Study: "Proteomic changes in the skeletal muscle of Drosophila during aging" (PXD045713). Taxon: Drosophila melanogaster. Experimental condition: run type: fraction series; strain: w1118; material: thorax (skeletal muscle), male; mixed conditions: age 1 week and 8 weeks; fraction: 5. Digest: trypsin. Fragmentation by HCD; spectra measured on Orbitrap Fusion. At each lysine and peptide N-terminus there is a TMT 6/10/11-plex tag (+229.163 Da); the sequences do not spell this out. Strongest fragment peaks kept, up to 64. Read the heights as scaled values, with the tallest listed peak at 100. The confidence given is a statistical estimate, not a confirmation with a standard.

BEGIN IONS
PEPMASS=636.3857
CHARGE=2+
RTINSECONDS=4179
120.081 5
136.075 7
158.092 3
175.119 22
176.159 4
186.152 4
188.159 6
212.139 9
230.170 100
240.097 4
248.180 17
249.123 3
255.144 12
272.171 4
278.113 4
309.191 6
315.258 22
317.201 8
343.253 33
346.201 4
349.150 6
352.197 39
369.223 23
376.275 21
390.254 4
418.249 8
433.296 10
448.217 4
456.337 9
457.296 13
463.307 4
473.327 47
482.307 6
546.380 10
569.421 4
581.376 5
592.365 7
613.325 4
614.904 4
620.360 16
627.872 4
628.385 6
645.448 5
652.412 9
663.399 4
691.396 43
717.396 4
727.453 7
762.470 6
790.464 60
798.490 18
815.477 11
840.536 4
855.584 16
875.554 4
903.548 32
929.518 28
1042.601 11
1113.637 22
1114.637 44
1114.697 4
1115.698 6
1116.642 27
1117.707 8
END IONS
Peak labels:
136.08 → Imm-Y
158.09 → y1-NH3
175.12 → y1
230.17 → whole tag
255.14 → y2-NH3
272.17 → y2
278.11 → int(NY)
315.26 → a1
343.25 → b1
349.15 → int(NYA)
352.20 → y3-NH3
369.22 → y3
448.22 → int(NYAV)
457.30 → b2
482.31 → y4
581.38 → y5
592.37 → a3
620.36 → b3
627.87 → precursor-NH3^2
652.41 → y6
663.40 → a4
691.40 → b4
762.47 → a5
790.46 → b5
815.48 → y7
875.55 → a6
903.55 → b6
929.52 → y8
Peptide matches:
  INYAVLPPR, probability 0.99
Chemical formula: C57[13C]4H99N14[15N]O14; Calculated mass: 1270.7600 Da; Error: -2.5 ppm; Order not shown by the fragments: none